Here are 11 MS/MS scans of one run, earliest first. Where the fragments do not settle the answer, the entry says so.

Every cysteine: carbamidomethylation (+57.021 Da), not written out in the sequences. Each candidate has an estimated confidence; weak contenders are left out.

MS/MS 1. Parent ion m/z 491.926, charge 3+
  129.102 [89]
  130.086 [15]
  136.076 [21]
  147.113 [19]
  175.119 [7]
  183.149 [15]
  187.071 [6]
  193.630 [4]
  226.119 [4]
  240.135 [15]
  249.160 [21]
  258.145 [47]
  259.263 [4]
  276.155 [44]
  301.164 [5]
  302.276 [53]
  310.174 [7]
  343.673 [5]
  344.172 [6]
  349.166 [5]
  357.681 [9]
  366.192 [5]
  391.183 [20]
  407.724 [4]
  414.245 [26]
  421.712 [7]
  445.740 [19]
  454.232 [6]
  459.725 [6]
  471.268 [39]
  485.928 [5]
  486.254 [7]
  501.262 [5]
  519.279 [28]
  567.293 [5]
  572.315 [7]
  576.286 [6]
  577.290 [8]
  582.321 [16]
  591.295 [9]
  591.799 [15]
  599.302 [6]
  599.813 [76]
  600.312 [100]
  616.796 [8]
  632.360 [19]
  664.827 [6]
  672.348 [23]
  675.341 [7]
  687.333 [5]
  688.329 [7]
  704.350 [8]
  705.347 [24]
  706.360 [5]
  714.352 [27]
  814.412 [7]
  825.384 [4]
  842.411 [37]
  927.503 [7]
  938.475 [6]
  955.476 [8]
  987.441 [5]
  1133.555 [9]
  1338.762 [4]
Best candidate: RGSIGENQIKDEK, 99%
Explained intensity: 63% | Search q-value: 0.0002
Explained peaks: 129.10 -> y1-H2O, 130.09 -> y1-NH3, 147.11 -> y1, 187.07 -> internal GE, 258.15 -> y2-H2O, 276.16 -> y2, 301.16 -> b3, 349.17 -> b7-NH3(2+), 357.68 -> b7(2+), 391.18 -> y3, 414.25 -> b4, 421.71 -> b8(2+), 471.27 -> b5, 485.93 -> prec-H2O(3+), 486.25 -> prec-NH3(3+), 501.26 -> y4-H2O, 519.28 -> y4, 572.32 -> a6, 591.30 -> b11-NH3(2+), 599.81 -> b11(2+), 600.31 -> b6, 632.36 -> y5, 714.35 -> b7, 825.38 -> b8-NH3, 842.41 -> b8, 938.48 -> b9-NH3

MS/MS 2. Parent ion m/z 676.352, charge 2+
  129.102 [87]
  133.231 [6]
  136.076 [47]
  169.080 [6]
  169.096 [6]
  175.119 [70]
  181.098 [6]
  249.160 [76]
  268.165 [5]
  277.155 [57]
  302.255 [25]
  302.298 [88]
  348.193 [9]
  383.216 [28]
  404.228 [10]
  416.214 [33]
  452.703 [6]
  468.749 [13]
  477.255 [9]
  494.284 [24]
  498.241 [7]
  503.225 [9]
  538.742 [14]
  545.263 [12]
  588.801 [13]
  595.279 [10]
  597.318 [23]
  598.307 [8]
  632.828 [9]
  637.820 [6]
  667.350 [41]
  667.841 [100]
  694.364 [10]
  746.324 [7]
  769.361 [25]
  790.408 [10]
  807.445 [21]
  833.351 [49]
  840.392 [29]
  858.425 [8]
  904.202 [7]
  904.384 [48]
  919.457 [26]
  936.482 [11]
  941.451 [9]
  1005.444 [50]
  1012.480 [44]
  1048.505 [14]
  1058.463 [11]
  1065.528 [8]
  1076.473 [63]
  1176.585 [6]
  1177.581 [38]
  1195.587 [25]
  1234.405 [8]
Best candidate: SAKEEIAEYRR, 99%
Explained intensity: 40% | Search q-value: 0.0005
Explained peaks: 136.08 -> Y immonium, 175.12 -> y1, 404.23 -> y6(2+), 416.21 -> b4, 468.75 -> y7(2+), 477.26 -> y3-NH3, 494.28 -> y3, 545.26 -> b5, 588.80 -> y9-NH3(2+), 597.32 -> y9(2+), 632.83 -> y10(2+), 667.35 -> prec-H2O(2+), 667.84 -> prec-NH3(2+), 694.36 -> y5, 790.41 -> y6-NH3, 807.45 -> y6, 858.43 -> b8, 919.46 -> y7-NH3, 936.48 -> y7, 1048.51 -> y8-NH3, 1065.53 -> y8, 1176.59 -> y9-NH3, 1177.58 -> b10
Looks chimeric with: YLATASTM[Oxidation]DHAR (2+, m/z 676.82): 277.16 -> b2, 348.19 -> b3, 383.22 -> y3, 498.24 -> y4, 746.32 -> y6, 833.35 -> y7, 1005.44 -> y9, 1076.47 -> y10

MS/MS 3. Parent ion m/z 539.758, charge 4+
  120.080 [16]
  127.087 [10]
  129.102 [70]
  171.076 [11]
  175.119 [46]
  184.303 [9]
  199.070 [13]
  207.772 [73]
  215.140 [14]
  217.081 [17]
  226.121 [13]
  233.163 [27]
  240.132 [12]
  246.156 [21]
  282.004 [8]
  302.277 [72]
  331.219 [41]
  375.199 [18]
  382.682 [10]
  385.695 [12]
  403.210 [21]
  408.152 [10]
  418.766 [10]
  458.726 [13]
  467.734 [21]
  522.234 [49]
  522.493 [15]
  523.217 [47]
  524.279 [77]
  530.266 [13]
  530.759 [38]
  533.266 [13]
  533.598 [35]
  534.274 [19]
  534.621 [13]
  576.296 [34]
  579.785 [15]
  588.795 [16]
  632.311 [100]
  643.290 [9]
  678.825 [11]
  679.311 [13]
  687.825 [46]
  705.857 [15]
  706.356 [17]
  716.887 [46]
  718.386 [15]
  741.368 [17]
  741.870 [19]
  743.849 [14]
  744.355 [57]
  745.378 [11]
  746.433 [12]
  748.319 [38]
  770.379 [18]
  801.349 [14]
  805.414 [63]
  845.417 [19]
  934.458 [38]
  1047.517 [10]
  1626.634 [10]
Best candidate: QKYEESQSELESSQKEAR, 99%
Explained intensity: 36% | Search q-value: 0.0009
Explained peaks: 120.08 -> b2-H2O(2+), 175.12 -> y1, 240.13 -> y6(3+), 246.16 -> y2, 375.20 -> y3, 403.21 -> y7(2+), 458.73 -> y8-H2O(2+), 467.73 -> y8(2+), 524.28 -> y9(2+), 579.79 -> y10-H2O(2+), 588.80 -> y10(2+), 632.31 -> y11(2+), 687.83 -> y12-NH3(2+), 718.39 -> y6, 748.32 -> b6-NH3, 805.41 -> y7, 934.46 -> y8

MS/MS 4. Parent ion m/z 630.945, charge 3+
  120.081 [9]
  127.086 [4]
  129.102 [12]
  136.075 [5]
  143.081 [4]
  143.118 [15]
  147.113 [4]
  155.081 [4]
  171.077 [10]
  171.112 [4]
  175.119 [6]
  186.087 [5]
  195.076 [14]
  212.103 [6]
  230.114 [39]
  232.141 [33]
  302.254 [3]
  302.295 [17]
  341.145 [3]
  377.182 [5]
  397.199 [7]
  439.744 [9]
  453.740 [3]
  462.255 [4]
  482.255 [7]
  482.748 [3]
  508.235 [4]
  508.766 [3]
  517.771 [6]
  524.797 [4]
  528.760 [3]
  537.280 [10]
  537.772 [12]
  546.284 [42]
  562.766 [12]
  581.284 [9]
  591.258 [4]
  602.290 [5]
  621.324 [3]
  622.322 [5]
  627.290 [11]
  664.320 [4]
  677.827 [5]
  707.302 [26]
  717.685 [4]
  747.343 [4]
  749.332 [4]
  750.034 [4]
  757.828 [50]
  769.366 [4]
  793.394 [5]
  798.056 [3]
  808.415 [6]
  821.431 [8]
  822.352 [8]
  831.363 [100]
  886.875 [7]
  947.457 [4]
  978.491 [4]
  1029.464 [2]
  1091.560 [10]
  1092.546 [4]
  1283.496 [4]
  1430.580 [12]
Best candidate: TQFTCECSIGFRGDGR, 99%
Explained intensity: 51% | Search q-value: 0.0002
Explained peaks: 120.08 -> F immonium, 143.12 -> internal IG-CO, 171.11 -> internal IG, 175.12 -> y1, 212.10 -> b2-H2O, 230.11 -> b2, 232.14 -> y2, 377.18 -> b3, 482.75 -> y9(2+), 562.77 -> y10(2+), 627.29 -> y11(2+), 707.30 -> y12(2+), 757.83 -> y13(2+), 822.35 -> y14-H2O(2+), 831.36 -> y14(2+), 886.88 -> y15-NH3(2+)

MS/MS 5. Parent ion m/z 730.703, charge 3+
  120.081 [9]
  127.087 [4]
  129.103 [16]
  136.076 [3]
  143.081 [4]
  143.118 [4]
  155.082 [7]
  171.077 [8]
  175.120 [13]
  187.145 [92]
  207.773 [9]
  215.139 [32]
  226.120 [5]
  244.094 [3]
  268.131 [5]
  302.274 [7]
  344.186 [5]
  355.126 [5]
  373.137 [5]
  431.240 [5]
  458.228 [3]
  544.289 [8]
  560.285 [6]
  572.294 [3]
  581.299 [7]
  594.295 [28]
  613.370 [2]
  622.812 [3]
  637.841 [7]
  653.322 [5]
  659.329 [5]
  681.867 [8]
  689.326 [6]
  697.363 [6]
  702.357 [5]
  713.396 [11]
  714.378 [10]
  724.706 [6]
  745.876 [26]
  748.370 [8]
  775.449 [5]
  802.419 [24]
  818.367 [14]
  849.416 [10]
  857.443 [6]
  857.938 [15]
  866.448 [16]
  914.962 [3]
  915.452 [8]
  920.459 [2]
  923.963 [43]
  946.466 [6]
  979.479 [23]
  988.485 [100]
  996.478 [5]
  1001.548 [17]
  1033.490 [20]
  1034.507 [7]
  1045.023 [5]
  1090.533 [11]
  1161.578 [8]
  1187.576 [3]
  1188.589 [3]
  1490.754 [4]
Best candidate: TLEDQLSELKSKEEEQQR, 99%
Explained intensity: 70% | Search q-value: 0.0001
Explained peaks: 175.12 -> y1, 187.15 -> a2, 215.14 -> b2, 244.09 -> internal DQ, 344.19 -> b3, 355.13 -> internal EDQ-H2O, 373.14 -> internal EDQ, 431.24 -> y3, 458.23 -> internal QLSE, 560.29 -> y4, 572.29 -> y9-H2O(2+), 581.30 -> y9(2+), 622.81 -> b11(2+), 637.84 -> y10(2+), 659.33 -> y16(3+), 689.33 -> y5, 702.36 -> y11(2+), 724.71 -> prec-H2O(3+), 745.88 -> y12(2+), 802.42 -> y13(2+), 818.37 -> y6, 857.44 -> y14-H2O(2+), 857.94 -> y14-NH3(2+), 866.45 -> y14(2+), 914.96 -> y15-H2O(2+), 915.45 -> y15-NH3(2+), 923.96 -> y15(2+), 946.47 -> y7, 979.48 -> y16-H2O(2+), 988.49 -> y16(2+), 1033.49 -> y8, 1045.02 -> y17(2+), 1161.58 -> y9, 1490.75 -> y12

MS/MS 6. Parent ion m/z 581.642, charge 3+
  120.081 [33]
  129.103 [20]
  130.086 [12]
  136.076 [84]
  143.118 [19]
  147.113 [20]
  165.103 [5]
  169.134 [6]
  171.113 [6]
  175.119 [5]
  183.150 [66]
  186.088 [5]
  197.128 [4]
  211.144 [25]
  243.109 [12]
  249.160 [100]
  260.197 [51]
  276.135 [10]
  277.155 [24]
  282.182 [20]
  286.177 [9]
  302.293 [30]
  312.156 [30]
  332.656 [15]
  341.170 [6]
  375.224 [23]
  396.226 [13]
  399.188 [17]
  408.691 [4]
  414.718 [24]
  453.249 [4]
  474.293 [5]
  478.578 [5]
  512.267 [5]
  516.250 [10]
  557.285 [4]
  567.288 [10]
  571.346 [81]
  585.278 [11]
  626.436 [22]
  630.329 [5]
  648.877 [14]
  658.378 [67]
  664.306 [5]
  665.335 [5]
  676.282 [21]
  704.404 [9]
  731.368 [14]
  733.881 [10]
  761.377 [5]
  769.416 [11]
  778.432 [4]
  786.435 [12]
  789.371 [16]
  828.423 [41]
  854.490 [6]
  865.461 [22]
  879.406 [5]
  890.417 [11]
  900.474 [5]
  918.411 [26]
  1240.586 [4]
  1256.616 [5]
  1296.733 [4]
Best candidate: LYPIANGNNQSPVDIK, 99%
Explained intensity: 63% | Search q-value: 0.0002
Explained peaks: 129.10 -> y1-H2O, 130.09 -> y1-NH3, 136.08 -> Y immonium, 147.11 -> y1, 169.13 -> internal PV-CO, 183.15 -> internal PI-CO, 186.09 -> internal AN, 197.13 -> internal PV, 211.14 -> internal PI, 243.11 -> internal NQ, 249.16 -> a2, 260.20 -> y2, 277.16 -> b2, 282.18 -> internal PIA, 286.18 -> y5(2+), 312.16 -> internal PVD, 375.22 -> y3, 396.23 -> internal PIAN, 399.19 -> internal SPVD, 453.25 -> internal PIANG, 474.29 -> y4, 567.29 -> internal PIANGN, 571.35 -> y5, 658.38 -> y6, 733.88 -> y14(2+), 769.42 -> y7-NH3, 786.44 -> y7, 900.47 -> y8, 1256.62 -> y12

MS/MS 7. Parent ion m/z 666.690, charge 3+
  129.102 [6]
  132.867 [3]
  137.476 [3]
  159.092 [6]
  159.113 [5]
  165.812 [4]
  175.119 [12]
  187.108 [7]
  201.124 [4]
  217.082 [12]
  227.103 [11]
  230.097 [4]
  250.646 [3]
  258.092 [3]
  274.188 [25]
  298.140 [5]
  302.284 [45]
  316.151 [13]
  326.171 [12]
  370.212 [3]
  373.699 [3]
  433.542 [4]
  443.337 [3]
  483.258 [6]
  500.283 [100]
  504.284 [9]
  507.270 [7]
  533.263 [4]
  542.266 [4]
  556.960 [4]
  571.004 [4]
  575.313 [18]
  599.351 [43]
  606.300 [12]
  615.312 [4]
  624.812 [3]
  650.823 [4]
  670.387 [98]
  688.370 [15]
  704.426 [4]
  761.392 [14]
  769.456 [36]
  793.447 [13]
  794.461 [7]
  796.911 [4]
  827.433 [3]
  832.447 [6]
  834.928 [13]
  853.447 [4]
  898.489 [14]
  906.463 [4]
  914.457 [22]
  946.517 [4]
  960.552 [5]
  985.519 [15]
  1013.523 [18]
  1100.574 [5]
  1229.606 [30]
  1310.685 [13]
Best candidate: VSEMKLPEVSEVAVPEVR, 99%
Explained intensity: 72% | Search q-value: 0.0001
Explained peaks: 159.11 -> a2, 175.12 -> y1, 187.11 -> b2, 217.08 -> internal SE, 227.10 -> internal PE, 250.65 -> y4(2+), 274.19 -> y2, 298.14 -> b3-H2O, 316.15 -> b3, 326.17 -> internal PEV, 483.26 -> y4-NH3, 500.28 -> y4, 507.27 -> b9(2+), 542.27 -> b10-NH3(2+), 599.35 -> y5, 606.30 -> b11-H2O(2+), 615.31 -> b11(2+), 670.39 -> y6, 688.37 -> b6, 769.46 -> y7, 898.49 -> y8, 914.46 -> b8, 985.52 -> y9, 1013.52 -> b9, 1100.57 -> b10, 1229.61 -> b11, 1310.69 -> y12

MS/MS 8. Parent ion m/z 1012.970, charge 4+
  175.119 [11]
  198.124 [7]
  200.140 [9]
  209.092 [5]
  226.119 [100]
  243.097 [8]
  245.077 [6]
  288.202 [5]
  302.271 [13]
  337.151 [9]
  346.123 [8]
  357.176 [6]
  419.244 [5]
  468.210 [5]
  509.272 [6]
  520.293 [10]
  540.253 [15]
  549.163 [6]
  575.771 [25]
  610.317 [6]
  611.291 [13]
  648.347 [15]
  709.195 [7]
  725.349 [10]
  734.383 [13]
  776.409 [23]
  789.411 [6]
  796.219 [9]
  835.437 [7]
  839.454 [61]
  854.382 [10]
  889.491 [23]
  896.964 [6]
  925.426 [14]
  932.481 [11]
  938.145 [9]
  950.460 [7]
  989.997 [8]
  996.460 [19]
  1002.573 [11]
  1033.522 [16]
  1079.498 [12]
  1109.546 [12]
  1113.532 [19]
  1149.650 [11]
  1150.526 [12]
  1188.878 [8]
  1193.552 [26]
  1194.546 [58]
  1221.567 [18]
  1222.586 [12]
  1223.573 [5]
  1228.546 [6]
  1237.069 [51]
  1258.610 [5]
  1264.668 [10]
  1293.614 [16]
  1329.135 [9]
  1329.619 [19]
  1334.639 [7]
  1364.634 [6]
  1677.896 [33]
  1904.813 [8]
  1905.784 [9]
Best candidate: [Acetyl]-AEPQPPSGGLTDEAALSCCSDADPSTKDFLLQQTMLR, 99%
Explained intensity: 63% | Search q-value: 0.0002
Explained peaks: 175.12 -> y1, 198.12 -> internal PQ-CO, 226.12 -> internal PQ, 243.10 -> b2, 245.08 -> internal DE, 288.20 -> y2, 346.12 -> internal TDE, 419.24 -> y3, 468.21 -> b4, 509.27 -> internal PPSGGL, 520.29 -> y4, 648.35 -> y5, 776.41 -> y6, 839.45 -> y14(2+), 889.49 -> y7, 896.96 -> y15(2+), 932.48 -> y16(2+), 990.00 -> y17(2+), 1002.57 -> y8, 1033.52 -> y18(2+), 1113.53 -> y19(2+), 1149.65 -> y9, 1193.55 -> y20(2+), 1194.55 -> y33(3+), 1228.55 -> y21-NH3(2+), 1237.07 -> y21(2+), 1264.67 -> y10, 1293.61 -> y22(2+), 1329.14 -> y23(2+), 1364.63 -> y24(2+), 1677.90 -> y14

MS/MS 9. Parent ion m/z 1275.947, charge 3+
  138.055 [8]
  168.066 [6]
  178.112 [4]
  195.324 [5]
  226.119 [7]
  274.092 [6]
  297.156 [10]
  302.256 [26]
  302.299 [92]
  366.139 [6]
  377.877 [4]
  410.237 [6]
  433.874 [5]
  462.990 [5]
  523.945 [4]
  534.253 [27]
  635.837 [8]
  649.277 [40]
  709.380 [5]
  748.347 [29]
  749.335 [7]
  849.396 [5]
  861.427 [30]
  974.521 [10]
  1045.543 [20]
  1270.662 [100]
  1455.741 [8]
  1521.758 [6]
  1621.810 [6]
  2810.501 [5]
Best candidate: LSWSVAQGPFDSFVVQYEDTNGQPQALLVDGDQSK, 90%
Explained intensity: 60% | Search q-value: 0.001
Explained peaks: 226.12 -> internal QP, 297.16 -> internal PQA, 410.24 -> internal PQAL, 534.25 -> y5, 635.84 -> y12(2+), 649.28 -> y6, 748.35 -> y7, 861.43 -> y8, 974.52 -> y9, 1045.54 -> y10, 1270.66 -> y12, 1455.74 -> y14, 1521.76 -> b14

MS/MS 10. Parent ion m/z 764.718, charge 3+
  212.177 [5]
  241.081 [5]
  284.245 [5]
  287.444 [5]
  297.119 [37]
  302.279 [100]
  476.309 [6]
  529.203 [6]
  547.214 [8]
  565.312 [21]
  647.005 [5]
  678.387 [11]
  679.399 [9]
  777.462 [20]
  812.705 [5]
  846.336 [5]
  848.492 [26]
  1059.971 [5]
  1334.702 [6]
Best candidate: [Gln->pyro-Glu]-QGQYSPMAIEEQVAVIYAGVR, 90%
Explained intensity: 46% | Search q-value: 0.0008
Explained peaks: 297.12 -> b3, 529.20 -> b5-H2O, 547.21 -> b5, 565.31 -> y5, 678.39 -> y6, 777.46 -> y7, 846.34 -> b8, 848.49 -> y8

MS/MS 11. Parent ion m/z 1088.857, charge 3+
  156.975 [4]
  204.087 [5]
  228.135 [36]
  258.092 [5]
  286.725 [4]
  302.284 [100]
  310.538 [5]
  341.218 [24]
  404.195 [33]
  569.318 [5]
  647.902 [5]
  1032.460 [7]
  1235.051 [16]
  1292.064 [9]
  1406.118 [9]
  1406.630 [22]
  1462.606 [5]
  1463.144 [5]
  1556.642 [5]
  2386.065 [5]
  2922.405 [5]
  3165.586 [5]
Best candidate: LNLLDLDYELAEQLDNIAEKACCGVPCK, 60%
Explained peaks: 228.14 -> b2, 341.22 -> b3, 404.20 -> y3, 569.32 -> b5, 1292.06 -> y22(2+), 1406.12 -> y24(2+), 1406.63 -> y24(2+) isotope

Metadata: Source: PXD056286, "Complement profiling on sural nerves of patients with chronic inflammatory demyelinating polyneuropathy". The sample was taken from Homo sapiens. Conditions of this sample: material: sural nerve. The protease here was trypsin. Run on Q Exactive HF, fragmented with HCD.